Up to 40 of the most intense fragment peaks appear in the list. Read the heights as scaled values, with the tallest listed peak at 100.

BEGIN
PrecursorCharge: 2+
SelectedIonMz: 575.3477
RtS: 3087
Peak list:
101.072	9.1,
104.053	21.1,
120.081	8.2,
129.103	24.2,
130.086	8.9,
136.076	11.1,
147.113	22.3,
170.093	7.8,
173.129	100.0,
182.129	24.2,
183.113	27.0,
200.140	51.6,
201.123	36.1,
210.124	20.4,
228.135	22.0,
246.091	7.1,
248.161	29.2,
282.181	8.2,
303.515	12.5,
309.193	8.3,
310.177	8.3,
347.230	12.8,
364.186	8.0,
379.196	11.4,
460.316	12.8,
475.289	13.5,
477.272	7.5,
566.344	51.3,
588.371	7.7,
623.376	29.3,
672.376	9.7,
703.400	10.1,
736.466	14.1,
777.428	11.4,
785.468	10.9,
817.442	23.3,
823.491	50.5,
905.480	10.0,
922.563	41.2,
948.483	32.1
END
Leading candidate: QVVSLYLVTK
Probability: 0.65
Next best: QVVSLYIVTK (0.30)
The I/L forms fit the peaks equally well.
Labelled peaks (first sequence): 200.14 (a2+), 566.34 (parent-H2O++), 823.49 (y7+), 922.56 (y8+), 623.38 (y5+), 248.16 (y2+), 129.10 (y1-H2O+), 147.11 (y1+), 228.14 (b2+), 210.12 (b2-H2O+), 736.47 (y6+), 347.23 (y3+), 460.32 (y4+), 136.08 (immonium Y), 785.47 (b7-H2O+), 672.38 (b6-H2O+), 101.07 (a1+), 130.09 (y1-NH3+), 309.19 (b3-H2O+), 310.18 (b3-NH3+), 364.19 (int(SLY)), 477.27 (int(SLYL))
Likely co-fragmented peptide: SIMNDITNLK, charge 2, m/z 574.80; its peaks: 201.12 (b2+), 475.29 (y4+), 588.37 (y5+), 703.40 (y6+), 817.44 (y7+), 948.48 (y8+)

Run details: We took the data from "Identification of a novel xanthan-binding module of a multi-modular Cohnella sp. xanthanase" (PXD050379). The sample is from Cohnella sp. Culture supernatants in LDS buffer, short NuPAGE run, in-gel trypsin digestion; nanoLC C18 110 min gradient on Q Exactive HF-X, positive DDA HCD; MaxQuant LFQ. Conditions of this sample: strain: 56 VKM B-36720; genome: JAZDQE000000000; material: culture supernatant (secretome); extract: in-gel tryptic digest. Digestion: trypsin. Tandem mass spectra were obtained by HCD.